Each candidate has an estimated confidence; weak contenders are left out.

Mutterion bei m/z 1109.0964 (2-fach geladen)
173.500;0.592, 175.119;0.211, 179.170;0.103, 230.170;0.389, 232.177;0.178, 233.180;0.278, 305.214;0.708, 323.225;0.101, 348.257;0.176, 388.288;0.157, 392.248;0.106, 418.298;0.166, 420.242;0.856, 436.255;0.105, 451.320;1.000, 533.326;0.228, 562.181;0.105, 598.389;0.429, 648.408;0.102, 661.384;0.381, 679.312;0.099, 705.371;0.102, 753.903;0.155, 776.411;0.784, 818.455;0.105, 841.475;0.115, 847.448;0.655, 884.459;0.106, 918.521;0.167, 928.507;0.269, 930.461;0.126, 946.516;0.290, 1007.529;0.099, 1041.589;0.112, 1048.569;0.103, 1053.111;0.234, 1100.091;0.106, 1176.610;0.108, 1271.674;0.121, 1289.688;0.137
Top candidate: [TMTpro]-DLQDAVTELSNEFK[TMTpro], firm
Molecular formula: C85[13C]14H159N19[15N]4O33 | Precursor error: -1.8 ppm | Bond coverage: 11 of 13 | Species: Rattus norvegicus | Neutral mass: 2216.178 Da | Order not fixed by the main ion series: T7-E8, N11-E12
Marked peaks:
173.500;0.592 "none", 175.119;0.211 "none", 179.170;0.103 "none", 230.170;0.389 "none", 232.177;0.178 "none", 233.180;0.278 "none", 305.214;0.708 "cleaved tag", 323.225;0.101 "none", 348.257;0.176 "none", 388.288;0.157 "none", 392.248;0.106 "a1", 418.298;0.166 "none", 420.242;0.856 "b1", 436.255;0.105 "none", 451.320;1.000 "y1", 533.326;0.228 "b2", 562.181;0.105 "none", 598.389;0.429 "y2", 648.408;0.102 "none", 661.384;0.381 "b3", 679.312;0.099 "none", 705.371;0.102 "none", 753.903;0.155 "none", 776.411;0.784 "b4", 818.455;0.105 "none", 841.475;0.115 "y4", 847.448;0.655 "b5", 884.459;0.106 "none", 918.521;0.167 "a6", 928.507;0.269 "y5", 930.461;0.126 "none", 946.516;0.290 "b6", 1007.529;0.099 "none", 1041.589;0.112 "y6", 1048.569;0.103 "none", 1053.111;0.234 "none", 1100.091;0.106 "parent-H2O²⁺", 1176.610;0.108 "b8", 1271.674;0.121 "y8", 1289.688;0.137 "b9"

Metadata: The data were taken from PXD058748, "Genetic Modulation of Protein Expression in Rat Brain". Species sampled: Rattus norvegicus. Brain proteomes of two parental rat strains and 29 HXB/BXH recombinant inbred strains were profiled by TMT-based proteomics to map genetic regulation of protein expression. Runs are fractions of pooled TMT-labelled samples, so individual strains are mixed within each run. Experimental condition: material: whole brain. Protease used: trypsin. Fragment spectra were generated by HCD and measured on Orbitrap Fusion.